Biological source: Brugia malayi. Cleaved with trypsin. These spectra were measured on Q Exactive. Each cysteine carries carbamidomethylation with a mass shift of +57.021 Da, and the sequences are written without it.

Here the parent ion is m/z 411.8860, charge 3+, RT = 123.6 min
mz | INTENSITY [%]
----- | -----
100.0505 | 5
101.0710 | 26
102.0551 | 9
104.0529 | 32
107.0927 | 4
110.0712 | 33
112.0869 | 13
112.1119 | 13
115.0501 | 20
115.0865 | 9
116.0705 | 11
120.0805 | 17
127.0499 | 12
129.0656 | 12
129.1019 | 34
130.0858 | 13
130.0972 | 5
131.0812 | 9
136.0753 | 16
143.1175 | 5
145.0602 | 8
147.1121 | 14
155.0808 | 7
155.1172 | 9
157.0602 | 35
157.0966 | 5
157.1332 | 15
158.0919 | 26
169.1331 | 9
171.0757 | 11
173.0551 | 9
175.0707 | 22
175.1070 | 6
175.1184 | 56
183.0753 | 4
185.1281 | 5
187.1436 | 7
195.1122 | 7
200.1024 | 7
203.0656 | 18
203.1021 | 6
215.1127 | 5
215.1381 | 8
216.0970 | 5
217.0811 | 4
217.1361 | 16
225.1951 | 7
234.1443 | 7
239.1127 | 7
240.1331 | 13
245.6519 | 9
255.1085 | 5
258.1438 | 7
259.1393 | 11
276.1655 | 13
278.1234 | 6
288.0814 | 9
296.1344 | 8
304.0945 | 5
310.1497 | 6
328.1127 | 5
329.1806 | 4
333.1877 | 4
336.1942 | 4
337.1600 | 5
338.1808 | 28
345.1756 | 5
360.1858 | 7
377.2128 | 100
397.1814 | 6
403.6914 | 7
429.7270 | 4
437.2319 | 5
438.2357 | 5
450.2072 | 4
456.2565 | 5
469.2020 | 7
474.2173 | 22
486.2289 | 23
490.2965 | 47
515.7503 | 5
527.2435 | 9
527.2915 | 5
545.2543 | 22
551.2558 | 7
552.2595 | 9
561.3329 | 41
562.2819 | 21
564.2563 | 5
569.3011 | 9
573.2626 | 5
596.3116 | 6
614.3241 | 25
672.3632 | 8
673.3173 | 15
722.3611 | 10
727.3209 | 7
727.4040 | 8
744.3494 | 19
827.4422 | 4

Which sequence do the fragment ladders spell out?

A precursor at m/z 411.8860 with charge 3+ means a neutral mass of 1232.636 Da.

Here is the y series, read from the C-terminus and starting from water plus a proton (19.018):
y1 175.1184: +156.1006 = R
y2 276.1655: +101.0471 = T
y3 377.2128: +101.0473 = T
y4 490.2965: +113.0837 = L/I
y5 561.3329: +71.0364 = A
Final y -> MH+: 672.31 = a gap (residues unknown)

In the b series, reading runs from the N-terminus and begins at a proton (1.007):
b2 258.1438: +257.1365 = possibly E + K, or R + T
b3 345.1756: +87.0318 = S
b4 474.2173: +129.0417 = E
b5 545.2543: +71.0370 = A
b6 673.3173: +128.0630 = Q
b7 744.3494: +71.0321 = A

Sequence with mass gaps: (257.1365 Da)SEAQALTTR. Leu and Ile weigh the same, so both are written L.

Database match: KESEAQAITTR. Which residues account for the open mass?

KE accounts for the 257.1365 gap (calc. 257.138).
The peptide's calculated mass is 1232.636 Da.

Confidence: 0.99
Fragment ions:
  377.2128 y3
  175.1184 y1
  490.2965 y4
  561.3329 y5
  101.0710 imm. Q
  158.0919 y1-17
  545.2543 b5
  474.2173 b4
  744.3494 b7
  673.3173 b6
  112.0869 imm. R-17
  276.1655 y2
  240.1331 b2-18
  259.1393 y2-17
  245.6519 y4(2+)
  102.0551 imm. E
  527.2435 b5-18
  672.3632 y6-17
  727.3209 b7-17
  258.1438 b2
  360.1858 y3-17
  345.1756 b3
  337.1600 b6(2+)
  336.1942 y6-18(2+)
Looks chimeric with: SDGDMISAHTAK [z=3] - y1 147.1121, b2 203.0656, y4 456.2565, y5 527.2915, y6 614.3241, y7 727.4040